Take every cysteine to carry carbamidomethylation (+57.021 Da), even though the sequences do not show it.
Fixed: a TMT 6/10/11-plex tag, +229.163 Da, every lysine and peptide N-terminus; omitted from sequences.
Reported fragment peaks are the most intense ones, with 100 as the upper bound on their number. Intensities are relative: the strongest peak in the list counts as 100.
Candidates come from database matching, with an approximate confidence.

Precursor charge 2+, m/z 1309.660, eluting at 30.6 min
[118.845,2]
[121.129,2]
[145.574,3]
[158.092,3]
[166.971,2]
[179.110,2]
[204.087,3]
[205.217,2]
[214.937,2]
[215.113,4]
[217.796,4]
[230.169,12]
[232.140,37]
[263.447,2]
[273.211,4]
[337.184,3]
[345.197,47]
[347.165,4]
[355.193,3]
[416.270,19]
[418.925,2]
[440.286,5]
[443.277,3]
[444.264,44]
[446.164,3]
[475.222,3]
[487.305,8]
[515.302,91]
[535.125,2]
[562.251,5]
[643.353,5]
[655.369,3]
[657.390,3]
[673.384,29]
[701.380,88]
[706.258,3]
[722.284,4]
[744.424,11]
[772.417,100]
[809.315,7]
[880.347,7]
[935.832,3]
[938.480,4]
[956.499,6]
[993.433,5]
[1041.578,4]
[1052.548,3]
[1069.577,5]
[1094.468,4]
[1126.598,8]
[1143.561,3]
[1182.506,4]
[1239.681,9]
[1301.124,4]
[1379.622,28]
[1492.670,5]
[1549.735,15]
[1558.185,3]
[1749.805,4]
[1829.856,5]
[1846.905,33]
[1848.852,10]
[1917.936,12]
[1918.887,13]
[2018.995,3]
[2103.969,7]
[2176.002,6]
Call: DVAWAPSIGLPTSTIASCSQDGR
Estimated confidence: firm
Mods: only the fixed ones | Elemental formula: C109[13C]4H181N30[15N]O38S | Calculated monoisotopic mass: 2617.3009 Da | Protein: Protein SEC13 homolog (SEC13, A0A8V0ZWR5)
Peak annotations: 158.092 y(1)-NH3; 215.113 y(2)-NH3; 230.169 intact tag; 232.140 y(2); 345.197 b(1); 347.165 y(3); 355.193 int(PSIG); 416.270 a(2); 444.264 b(2); 475.222 y(4); 487.305 a(3); 515.302 b(3); 562.251 y(5); 673.384 a(4); 701.380 b(4); 722.284 y(6); 744.424 a(5); 772.417 b(5); 809.315 y(7); 880.347 y(8); 938.480 b(7)-H2O; 956.499 b(7); 993.433 y(9); 1069.577 b(8); 1094.468 y(10); 1126.598 b(9); 1239.681 b(10); 1301.124 precursor-NH3^2+; 1379.622 y(13); 1492.670 y(14); 1549.735 y(15); 1749.805 y(17); 1829.856 y(18)-NH3; 1846.905 y(18); 1917.936 y(19); 2103.969 y(20)

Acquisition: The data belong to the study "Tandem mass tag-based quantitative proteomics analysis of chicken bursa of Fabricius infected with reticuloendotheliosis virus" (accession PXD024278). The origin of the sample is Gallus gallus. The sample: strain: specific-pathogen-free chicken; material: bursa of Fabricius; fraction: 5. The proteins had been digested by trypsin. The measurements used Q Exactive Plus as the mass spectrometer and HCD for fragmentation.